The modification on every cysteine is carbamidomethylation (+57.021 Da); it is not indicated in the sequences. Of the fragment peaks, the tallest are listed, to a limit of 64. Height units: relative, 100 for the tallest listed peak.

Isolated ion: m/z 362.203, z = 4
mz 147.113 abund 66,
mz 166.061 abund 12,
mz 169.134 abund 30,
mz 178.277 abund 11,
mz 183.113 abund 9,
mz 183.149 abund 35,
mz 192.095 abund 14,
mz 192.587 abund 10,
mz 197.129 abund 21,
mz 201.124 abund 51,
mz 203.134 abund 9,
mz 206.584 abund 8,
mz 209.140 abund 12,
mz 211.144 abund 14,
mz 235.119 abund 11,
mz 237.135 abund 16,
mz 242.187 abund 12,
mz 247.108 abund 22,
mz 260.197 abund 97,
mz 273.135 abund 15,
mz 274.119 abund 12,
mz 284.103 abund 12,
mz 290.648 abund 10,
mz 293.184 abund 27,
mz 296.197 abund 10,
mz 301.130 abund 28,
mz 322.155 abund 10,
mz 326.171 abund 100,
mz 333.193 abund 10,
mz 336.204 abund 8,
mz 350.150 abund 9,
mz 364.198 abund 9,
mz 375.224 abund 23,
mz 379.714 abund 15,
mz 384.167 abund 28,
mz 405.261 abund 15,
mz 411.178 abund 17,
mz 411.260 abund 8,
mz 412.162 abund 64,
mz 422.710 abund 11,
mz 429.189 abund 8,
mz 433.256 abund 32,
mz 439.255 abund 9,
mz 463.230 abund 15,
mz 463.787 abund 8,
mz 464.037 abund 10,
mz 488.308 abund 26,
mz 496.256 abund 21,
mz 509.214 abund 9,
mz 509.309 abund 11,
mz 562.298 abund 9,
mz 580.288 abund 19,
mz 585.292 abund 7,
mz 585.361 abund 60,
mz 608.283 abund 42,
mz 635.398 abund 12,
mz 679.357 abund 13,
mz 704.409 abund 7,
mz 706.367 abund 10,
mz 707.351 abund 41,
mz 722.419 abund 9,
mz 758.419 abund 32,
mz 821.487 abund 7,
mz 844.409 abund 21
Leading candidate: QYHPVVHPLDLK, firm
Modified residues: none; Explained intensity: 71%; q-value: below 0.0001; Order not shown by the fragments: Q1-H3, P4-V5
Fragment matches: y1 (147.113); PV-CO internal (169.134); PL-CO internal (183.149); PV internal (197.129); b3-NH3 2+ (206.584); VH-CO internal (209.140); PL internal (211.144); HP internal (235.119); VH internal (237.135); y2-H2O (242.187); y2 (260.197); YH-CO internal (273.135); b2-H2O (274.119); y5 2+ (293.184); PVV internal (296.197); YH internal (301.130); PLD internal (326.171); VVH internal (336.204); y3 (375.224); b3-H2O (411.178); b3-NH3 (412.162); b7-NH3 2+ (422.710); b3 (429.189); HPVV internal (433.256); PLDL internal (439.255); HPLD internal (463.230); y4 (488.308); b4-NH3 (509.214); y9 2+ (509.309); b10-NH3 2+ (585.292); y5 (585.361); b5-NH3 (608.283); y6-H2O (704.409); b6-H2O (706.367); b6-NH3 (707.351); y6 (722.419); y7 (821.487); b7-NH3 (844.409)

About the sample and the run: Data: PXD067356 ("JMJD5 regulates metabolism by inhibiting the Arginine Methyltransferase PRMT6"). The study covers Homo sapiens and Mus musculus. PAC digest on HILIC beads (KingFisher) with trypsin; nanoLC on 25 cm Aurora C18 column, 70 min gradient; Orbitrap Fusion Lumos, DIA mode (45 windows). Sample details: genotype: JMJD5 catalytically dead mutant. Enzymatic digestion was performed using trypsin. The instrument was Orbitrap Fusion Lumos, and the fragmentation method was HCD.